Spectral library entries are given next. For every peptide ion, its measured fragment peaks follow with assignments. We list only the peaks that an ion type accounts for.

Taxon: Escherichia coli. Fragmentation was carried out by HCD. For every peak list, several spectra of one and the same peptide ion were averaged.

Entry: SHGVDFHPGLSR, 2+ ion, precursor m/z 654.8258
110.071 72 H immonium
112.087 5 R-NH3 immonium
120.081 14 F immonium
129.102 32 internal GV-CO
155.082 8 internal PG
157.097 5 internal GV
158.092 6 y1-NH3
167.093 18 internal HG-CO
175.119 34 y1
183.113 8 internal LS-H2O
195.088 21 internal HG
197.104 35 a2
201.123 4 internal LS
207.088 7 b2-H2O
225.098 100 b2
245.125 5 y2-NH3
262.151 5 y2
264.109 7 b3-H2O
268.165 8 internal PGL
272.125 13 internal GVD
282.120 44 b3
285.135 4 internal FH
353.193 6 a4
381.187 6 b4
400.162 5 internal DFH
409.183 8 internal HGVD
432.258 6 y4
496.214 10 b5
512.283 17 y5-NH3
529.310 73 y5
611.311 8 y11++
643.285 4 b6
666.370 18 y6
813.437 37 y7
911.443 4 y8-NH3
928.463 27 y8
1027.533 11 y9
1067.535 6 y10-NH3
1084.554 54 y10
ID confidence: 0.99

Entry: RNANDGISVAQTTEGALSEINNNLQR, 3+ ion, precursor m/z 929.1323
200.107 64 internal AQ
212.107 9 internal QT-H2O
230.118 7 internal QT
258.113 11 internal EGA
283.145 14 internal AQT-H2O
288.124 10 internal TEG
301.156 22 internal AQT
303.183 17 y2
359.161 8 internal TEGA
416.262 12 y3
530.308 13 y4
555.279 6 b11-NH3++
627.326 4 y5-NH3
644.349 17 y5
741.367 7 b7
854.451 3 y7-NH3
871.477 40 y7
983.500 4 y8-NH3
1000.520 33 y8
1069.535 4 y9-H2O
1070.529 9 y9-NH3
1087.551 100 y9
1183.611 5 y10-NH3
1200.636 58 y10
1271.672 19 y11
1558.788 13 y14
1659.833 12 y15
ID confidence: 0.99